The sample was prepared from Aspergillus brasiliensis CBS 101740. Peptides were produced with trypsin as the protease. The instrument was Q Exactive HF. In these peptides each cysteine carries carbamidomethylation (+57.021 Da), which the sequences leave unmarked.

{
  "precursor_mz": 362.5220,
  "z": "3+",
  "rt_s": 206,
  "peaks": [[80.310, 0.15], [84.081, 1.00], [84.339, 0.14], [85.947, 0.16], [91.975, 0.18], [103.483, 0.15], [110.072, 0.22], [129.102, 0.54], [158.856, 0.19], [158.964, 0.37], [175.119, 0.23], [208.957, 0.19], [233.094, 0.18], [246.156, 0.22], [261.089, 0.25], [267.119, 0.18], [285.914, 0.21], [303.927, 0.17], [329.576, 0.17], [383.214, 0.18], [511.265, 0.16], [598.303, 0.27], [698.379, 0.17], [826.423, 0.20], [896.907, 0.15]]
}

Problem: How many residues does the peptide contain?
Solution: Length: 9 residues.

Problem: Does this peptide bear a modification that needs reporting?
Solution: No modification to report.

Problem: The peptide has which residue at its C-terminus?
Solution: Arginine [R].

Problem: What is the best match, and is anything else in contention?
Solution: KMEVSQHAR
Assignment confidence: 0.99

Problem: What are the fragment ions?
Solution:
m/z 84.08: immonium K-NH3
m/z 110.07: immonium H
m/z 175.12: y1
m/z 246.16: y2
m/z 383.21: y3
m/z 511.27: y4
m/z 598.30: y5
m/z 826.42: y7

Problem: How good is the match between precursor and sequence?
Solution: The calculated m/z is 362.5222, so the error is -0.5 ppm.